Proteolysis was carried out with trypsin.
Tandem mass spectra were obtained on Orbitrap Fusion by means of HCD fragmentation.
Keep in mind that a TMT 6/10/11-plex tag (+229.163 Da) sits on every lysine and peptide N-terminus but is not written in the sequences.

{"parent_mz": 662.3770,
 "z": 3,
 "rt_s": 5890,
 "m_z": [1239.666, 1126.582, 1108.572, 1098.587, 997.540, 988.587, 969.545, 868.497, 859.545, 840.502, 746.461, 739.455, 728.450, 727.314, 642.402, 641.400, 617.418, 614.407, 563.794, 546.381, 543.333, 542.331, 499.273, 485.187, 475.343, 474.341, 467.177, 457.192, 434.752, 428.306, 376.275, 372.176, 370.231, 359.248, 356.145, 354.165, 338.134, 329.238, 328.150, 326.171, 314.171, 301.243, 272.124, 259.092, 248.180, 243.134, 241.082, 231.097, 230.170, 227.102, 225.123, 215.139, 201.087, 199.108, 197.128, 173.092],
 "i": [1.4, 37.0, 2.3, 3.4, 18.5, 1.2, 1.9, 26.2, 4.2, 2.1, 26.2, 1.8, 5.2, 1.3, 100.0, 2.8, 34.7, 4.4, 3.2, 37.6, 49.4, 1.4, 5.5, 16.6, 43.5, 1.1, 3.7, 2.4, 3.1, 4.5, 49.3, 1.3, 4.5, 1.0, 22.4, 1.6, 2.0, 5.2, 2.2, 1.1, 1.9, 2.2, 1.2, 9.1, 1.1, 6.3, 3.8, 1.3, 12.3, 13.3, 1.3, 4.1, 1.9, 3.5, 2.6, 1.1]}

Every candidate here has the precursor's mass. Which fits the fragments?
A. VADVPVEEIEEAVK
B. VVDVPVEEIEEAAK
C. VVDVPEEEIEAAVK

Option C: VVDVPEEEIEAAVK.

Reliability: 99%
Annotation:
642.402,b(4)
543.333,b(3)
376.275,y(1)
475.343,y(2)
546.381,y(3)
1126.582,b(8)
617.418,y(4)
868.497,b(6)
746.461,y(5)
356.145,internal PEE
997.540,b(7)
485.187,internal PEEE
227.102,internal PE
230.170,whole tag
259.092,internal EE
243.134,internal EI
728.450,y(5)-H2O
329.238,b(1)
428.306,b(2)
614.407,a(4)
859.545,y(6)
215.139,internal EI-CO
241.082,internal EE-H2O
199.108,internal PE-CO
1098.587,a(8)
197.128,internal VP
1108.572,b(8)-H2O
301.243,a(1)
840.502,a(6)
338.134,internal PEE-H2O
969.545,a(7)
201.087,internal EA
314.171,internal VDV
739.455,b(5)
354.165,internal EEI-H2O
1239.666,b(9)
372.176,internal EEI
727.314,internal PEEEIE
225.123,internal EI-H2O
231.097,internal EE-CO
988.587,y(7)
272.124,internal EAA
173.092,internal EA-CO
326.171,internal VPE
359.248,y(1)-NH3